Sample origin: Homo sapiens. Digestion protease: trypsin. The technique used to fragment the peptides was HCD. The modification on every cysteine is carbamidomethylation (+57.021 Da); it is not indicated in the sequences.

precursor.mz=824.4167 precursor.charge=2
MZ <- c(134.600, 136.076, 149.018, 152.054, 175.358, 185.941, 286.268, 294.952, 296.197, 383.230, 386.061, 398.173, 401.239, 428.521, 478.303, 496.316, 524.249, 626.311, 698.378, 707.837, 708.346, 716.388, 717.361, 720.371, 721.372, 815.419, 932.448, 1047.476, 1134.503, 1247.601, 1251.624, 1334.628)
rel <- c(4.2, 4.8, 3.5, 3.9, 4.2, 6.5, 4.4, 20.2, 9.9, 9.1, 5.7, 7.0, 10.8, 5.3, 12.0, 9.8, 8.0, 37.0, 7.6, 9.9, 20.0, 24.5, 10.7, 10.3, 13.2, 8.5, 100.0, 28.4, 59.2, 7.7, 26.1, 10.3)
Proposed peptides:
  LTVSLSDPDPVFSDR: confident, 99%
PTMs: none
Chemical formula: C72H114N18O26
Error: +2.2 ppm
Share of listed intensity explained: 67%
Protein: Protein broad-minded (TBC1D32, Q96NH3)
Protein's organism: Homo sapiens
Neutral mass: 1646.819 Da
Fragment ions:
b3-H2O	296.197
b4-H2O	383.230
b4	401.239
b5-H2O	496.316
y4	524.249
b7-H2O	698.378
y13-H2O 2+	708.346
b7	716.388
y13 2+	717.361
y6	720.371
precursor-H2O 2+	815.419
y8	932.448
y9	1047.476
y10	1134.503
y11	1247.601
y12	1334.628